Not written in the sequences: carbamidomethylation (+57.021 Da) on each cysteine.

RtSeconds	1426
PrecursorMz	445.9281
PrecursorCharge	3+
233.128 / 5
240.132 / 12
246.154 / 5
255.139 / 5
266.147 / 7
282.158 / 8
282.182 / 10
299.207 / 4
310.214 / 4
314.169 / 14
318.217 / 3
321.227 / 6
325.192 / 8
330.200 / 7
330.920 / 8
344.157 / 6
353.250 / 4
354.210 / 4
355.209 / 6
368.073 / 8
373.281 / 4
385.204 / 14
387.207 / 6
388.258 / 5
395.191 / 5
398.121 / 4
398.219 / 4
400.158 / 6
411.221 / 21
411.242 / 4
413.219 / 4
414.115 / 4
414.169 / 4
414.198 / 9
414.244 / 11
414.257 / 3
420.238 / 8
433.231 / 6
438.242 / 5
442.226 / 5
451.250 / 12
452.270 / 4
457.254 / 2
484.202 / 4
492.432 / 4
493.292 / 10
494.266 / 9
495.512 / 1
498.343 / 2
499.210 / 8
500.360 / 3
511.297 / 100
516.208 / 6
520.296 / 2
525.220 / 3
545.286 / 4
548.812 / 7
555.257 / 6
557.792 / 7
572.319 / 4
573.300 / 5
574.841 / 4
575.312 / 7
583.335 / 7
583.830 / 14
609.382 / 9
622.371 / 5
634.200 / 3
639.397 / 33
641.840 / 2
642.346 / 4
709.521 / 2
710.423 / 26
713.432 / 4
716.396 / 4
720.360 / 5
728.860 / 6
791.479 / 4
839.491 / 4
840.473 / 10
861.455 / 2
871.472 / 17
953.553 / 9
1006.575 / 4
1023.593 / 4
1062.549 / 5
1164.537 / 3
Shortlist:
1. AVAAALEAKPPAAR (almost certain, 99%)
Elemental formula: C59H102N18O17
Monoisotopic mass: 1334.7670 Da
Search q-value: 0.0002
Source protein: Triosephosphate isomerase (tpiA, Q9A733)
Position in protein: 30-43
Species: Caulobacter vibrioides
Residues whose order the peaks leave open: A1-V2, A5-L6, P11-A12, A13-R14
What each peak is:
511.30 y(5)
639.40 y(6)
710.42 y(7)
314.17 int. ALE
385.20 int. AALE
240.13 int. PAA
414.24 y(4)
494.27 y(5)-NH3
420.24 y(8)++
266.15 int. PPA
583.34 y(12)++
246.15 y(2)
622.37 y(6)-NH3
1006.58 y(10)-NH3
1023.59 y(10)
572.32 b(13)-H2O++

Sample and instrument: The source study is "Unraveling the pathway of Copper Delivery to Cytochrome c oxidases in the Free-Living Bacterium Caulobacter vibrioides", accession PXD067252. Biological source: Caulobacter vibrioides NA1000. The peptides come from proteins digested with trypsin. Run on timsTOF Pro.